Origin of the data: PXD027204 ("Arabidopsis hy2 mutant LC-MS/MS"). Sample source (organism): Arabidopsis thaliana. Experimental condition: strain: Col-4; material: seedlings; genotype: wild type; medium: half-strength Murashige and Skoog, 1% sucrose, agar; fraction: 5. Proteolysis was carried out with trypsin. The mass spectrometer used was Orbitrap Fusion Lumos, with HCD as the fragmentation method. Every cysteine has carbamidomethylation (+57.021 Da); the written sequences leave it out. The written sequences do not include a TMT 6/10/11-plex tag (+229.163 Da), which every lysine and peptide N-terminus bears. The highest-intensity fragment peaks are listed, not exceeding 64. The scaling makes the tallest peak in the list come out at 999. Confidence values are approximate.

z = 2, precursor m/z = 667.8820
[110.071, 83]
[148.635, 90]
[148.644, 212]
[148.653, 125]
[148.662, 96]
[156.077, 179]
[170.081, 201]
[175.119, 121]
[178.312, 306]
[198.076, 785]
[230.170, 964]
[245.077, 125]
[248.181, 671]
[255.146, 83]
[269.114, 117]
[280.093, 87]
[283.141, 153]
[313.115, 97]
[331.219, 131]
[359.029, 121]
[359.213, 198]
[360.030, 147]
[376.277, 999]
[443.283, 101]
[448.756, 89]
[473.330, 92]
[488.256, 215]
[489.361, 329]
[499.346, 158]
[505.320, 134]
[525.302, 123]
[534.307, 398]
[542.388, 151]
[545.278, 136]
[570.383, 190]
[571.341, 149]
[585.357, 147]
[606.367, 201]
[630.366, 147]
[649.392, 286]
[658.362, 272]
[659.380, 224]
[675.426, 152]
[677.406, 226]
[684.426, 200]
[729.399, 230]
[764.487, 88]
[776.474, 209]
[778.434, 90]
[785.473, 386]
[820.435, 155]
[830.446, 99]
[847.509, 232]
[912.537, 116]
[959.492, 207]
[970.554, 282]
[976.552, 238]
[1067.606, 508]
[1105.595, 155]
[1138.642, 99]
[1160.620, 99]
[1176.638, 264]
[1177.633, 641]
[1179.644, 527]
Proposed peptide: EEGLATEK
Assignment confidence: very high
Other candidates: none found
Mods: only the fixed ones | Formula: C52[13C]8H101N11[15N]2O20 | Monoisotopic mass: 1333.7495 Da | Cleavages seen: 7 of 7 | Neutral mass: 1333.749 Da
Interpreted peaks:
376.277  y(1)
230.170  tag ion
658.362  b(4)
976.552  y(7)
847.509  y(6)
729.399  b(5)
677.406  y(4)
488.256  b(2)
959.492  b(7)
606.367  y(3)
359.213  b(1)
630.366  a(4)
545.278  b(3)
505.320  y(2)
331.219  a(1)
830.446  b(6)